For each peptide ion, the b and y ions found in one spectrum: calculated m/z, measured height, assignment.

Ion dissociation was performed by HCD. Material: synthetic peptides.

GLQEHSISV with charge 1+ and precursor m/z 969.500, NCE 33
299.171 : 20 <b3>
428.214 : 14 <b4>
542.293 : 41 <y5>
565.273 : 87 <b5>
652.305 : 100 <b6>
765.389 : 33 <b7>
852.421 : 18 <b8>

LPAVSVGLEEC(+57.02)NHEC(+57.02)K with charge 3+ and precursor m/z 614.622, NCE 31
147.113 : 8 <y1>
211.144 : 24 <b2>
282.181 : 18 <b3>
307.143 : 23 <y2>
381.250 : 7 <b4>
424.163 : 4 <y6(2+)>
436.186 : 7 <y3>
488.684 : 6 <y7(2+)>
553.206 : 13 <y8(2+)>
573.245 : 8 <y4>
609.748 : 11 <y9(2+)>
624.372 : 7 <b7>
638.258 : 66 <y10(2+)>
687.288 : 10 <y5>
687.792 : 37 <y11(2+)>
731.308 : 100 <y12(2+)>
780.843 : 76 <y13(2+)>
816.361 : 63 <y14(2+)>
847.319 : 18 <y6>
864.888 : 38 <y15(2+)>
976.361 : 25 <y7>
1105.404 : 28 <y8>
1218.488 : 6 <y9>
1275.509 : 35 <y10>
1374.578 : 3 <y11>
1461.610 : 7 <y12>

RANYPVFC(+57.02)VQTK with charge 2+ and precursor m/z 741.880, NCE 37
147.113 : 41 <y1>
248.160 : 48 <y2>
342.188 : 10 <b3>
351.190 : 8 <b6(2+)>
376.219 : 10 <y3>
424.724 : 6 <b7(2+)>
475.287 : 10 <y4>
504.740 : 6 <b8(2+)>
505.252 : 49 <b4>
602.305 : 4 <b5>
635.318 : 9 <y5>
701.373 : 100 <b6>
782.387 : 5 <y6>
848.441 : 69 <b7>
978.508 : 5 <y8>
1008.472 : 50 <b8>
1107.540 : 25 <b9>
1235.599 : 16 <b10>
1336.647 : 3 <b11>

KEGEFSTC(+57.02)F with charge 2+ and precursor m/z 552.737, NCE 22
166.086 : 100 <y1>
258.145 : 2 <b2>
315.166 : 2 <b3>
326.117 : 77 <y2>
339.658 : 1 <b6(2+)>
390.182 : 6 <b7(2+)>
427.165 : 17 <y3>
444.209 : 19 <b4>
470.197 : 16 <b8(2+)>
514.197 : 14 <y4>
591.277 : 28 <b5>
661.265 : 12 <y5>
678.309 : 23 <b6>
779.357 : 59 <b7>
847.329 : 3 <y7>
939.388 : 82 <b8>

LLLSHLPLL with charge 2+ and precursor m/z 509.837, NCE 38
132.102 : 44 <y1>
227.175 : 65 <b2>
245.186 : 25 <y2>
282.679 : 8 <b5(2+)>
342.239 : 61 <y3>
455.323 : 17 <y4>
564.350 : 100 <b5>
592.382 : 6 <y5>
677.434 : 84 <b6>
679.414 : 8 <y6>
774.487 : 18 <b7>
792.498 : 10 <y7>
887.571 : 5 <b8>
905.582 : 4 <y8>

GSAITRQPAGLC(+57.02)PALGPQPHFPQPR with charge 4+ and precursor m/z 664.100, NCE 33
145.061 : 5 <b2>
175.119 : 24 <y1>
216.098 : 7 <b3>
272.172 : 12 <y2>
329.182 : 7 <b4>
391.209 : 7 <y6(2+)>
439.735 : 12 <y7(2+)>
470.254 : 5 <b10(2+)>
481.261 : 7 <y13(3+)>
497.283 : 49 <y4>
526.796 : 7 <b11(2+)>
552.291 : 12 <y9(2+)>
580.802 : 41 <y10(2+)>
586.331 : 12 <b6>
606.811 : 5 <b12(2+)>
637.344 : 34 <y11(2+)>
644.352 : 29 <y5>
655.338 : 10 <b13(2+)>
672.862 : 27 <y12(2+)>
714.389 : 22 <b7>
721.389 : 100 <y13(2+)>
775.739 : 7 <y21(3+)>
775.909 : 5 <b16(2+)>
781.410 : 10 <y6>
801.404 : 20 <y14(2+)>
878.463 : 71 <y7>
882.479 : 15 <b9>
888.465 : 5 <b18(2+)>
939.501 : 32 <b10>
1006.522 : 5 <y8>
1052.585 : 37 <b11>
1103.574 : 17 <y9>
1160.596 : 29 <y10>
1212.615 : 10 <b12>
1273.680 : 5 <y11>

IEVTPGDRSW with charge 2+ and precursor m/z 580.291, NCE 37
205.097 : 3 <y1>
243.134 : 78 <b2>
292.129 : 2 <y2>
342.202 : 8 <b3>
359.169 : 25 <y6(2+)>
409.693 : 2 <y7(2+)>
443.250 : 3 <b4>
448.230 : 15 <y3>
563.257 : 4 <y4>
620.279 : 15 <y5>
717.331 : 100 <y6>
818.379 : 31 <y7>
917.448 : 41 <y8>
1046.490 : 11 <y9>

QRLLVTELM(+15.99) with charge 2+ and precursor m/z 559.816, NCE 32
166.053 : 100 <y1>
279.137 : 44 <y2>
285.167 : 5 <b2>
356.229 : 2 <b6(2+)>
398.251 : 4 <b3>
408.180 : 2 <y3>
420.751 : 2 <b7(2+)>
509.228 : 4 <y4>
511.335 : 14 <b4>
610.404 : 29 <b5>
711.451 : 15 <b6>
840.494 : 93 <b7>
953.578 : 33 <b8>

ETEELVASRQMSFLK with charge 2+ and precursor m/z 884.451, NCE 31
147.113 : 90 <y1>
260.197 : 59 <y2>
407.265 : 21 <y3>
489.183 : 17 <b4>
494.297 : 19 <y4>
602.267 : 19 <b5>
769.406 : 22 <y13(2+)>
996.530 : 16 <y8>
1067.567 : 100 <y9>
1166.635 : 41 <y10>
1361.637 : 19 <b12>
1408.762 : 14 <y12>

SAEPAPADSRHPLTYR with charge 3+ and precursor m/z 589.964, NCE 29
159.076 : 23 <b2>
175.119 : 1 <y1>
288.119 : 6 <b3>
325.187 : 4 <y5(2+)>
515.283 : 17 <y8(2+)>
572.797 : 2 <y9(2+)>
608.315 : 2 <y10(2+)>
649.367 : 2 <y5>
656.841 : 37 <y11(2+)>
692.360 : 9 <y12(2+)>
740.886 : 100 <y13(2+)>
786.426 : 2 <y6>
805.408 : 8 <y14(2+)>

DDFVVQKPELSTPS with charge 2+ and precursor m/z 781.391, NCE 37
203.103 : 100 <y2>
231.061 : 16 <b2>
304.150 : 6 <y3>
378.130 : 51 <b3>
477.198 : 24 <b4>
576.266 : 6 <b5>
730.362 : 2 <y7>
858.457 : 2 <y8>

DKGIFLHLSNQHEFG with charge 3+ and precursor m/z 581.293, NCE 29
223.108 : 32 <y2>
244.129 : 25 <b2>
301.151 : 5 <b3>
352.150 : 5 <y3>
406.227 : 39 <b7(2+)>
414.235 : 8 <b4>
462.769 : 9 <b8(2+)>
466.217 : 4 <y8(2+)>
489.209 : 10 <y4>
534.747 : 16 <y9(2+)>
561.303 : 7 <b5>
563.306 : 3 <b10(2+)>
591.289 : 8 <y10(2+)>
617.268 : 3 <y5>
627.336 : 16 <b11(2+)>
664.823 : 21 <y11(2+)>
674.387 : 18 <b6>
695.865 : 19 <b12(2+)>
721.365 : 8 <y12(2+)>
731.311 : 6 <y6>
749.875 : 100 <y13(2+)>
760.386 : 28 <b13(2+)>
811.446 : 10 <b7>
818.343 : 28 <y7>
931.427 : 21 <y8>
1068.486 : 8 <y9>
1253.664 : 4 <b11>

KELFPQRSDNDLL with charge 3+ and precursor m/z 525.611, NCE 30
132.102 : 35 <y1>
245.186 : 3 <y2>
258.145 : 3 <b2>
371.229 : 5 <b3>
450.259 : 1 <b7(2+)>
518.297 : 8 <b4>
551.288 : 4 <b9(2+)>
608.309 : 7 <b10(2+)>
665.823 : 100 <b11(2+)>
722.365 : 17 <b12(2+)>
723.865 : 1 <y12(2+)>

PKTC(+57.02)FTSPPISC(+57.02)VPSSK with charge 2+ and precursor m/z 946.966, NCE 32
147.113 : 2 <y1>
226.155 : 29 <b2>
234.145 : 9 <y2>
327.203 : 12 <b3>
418.230 : 100 <y4>
487.233 : 4 <b4>
517.298 : 4 <y5>
634.302 : 16 <b5>
677.329 : 9 <y6>
735.349 : 14 <b6>
764.361 : 15 <y7>
822.381 : 36 <b7>
898.440 : 11 <y16(2+)>
919.434 : 5 <b8>
974.498 : 11 <y9>
1071.550 : 92 <y10>
1129.571 : 8 <b10>
1158.582 : 24 <y11>
1259.630 : 15 <y12>
1376.634 : 7 <b12>
1406.698 : 10 <y13>
1475.702 : 22 <b13>
1667.777 : 7 <y15>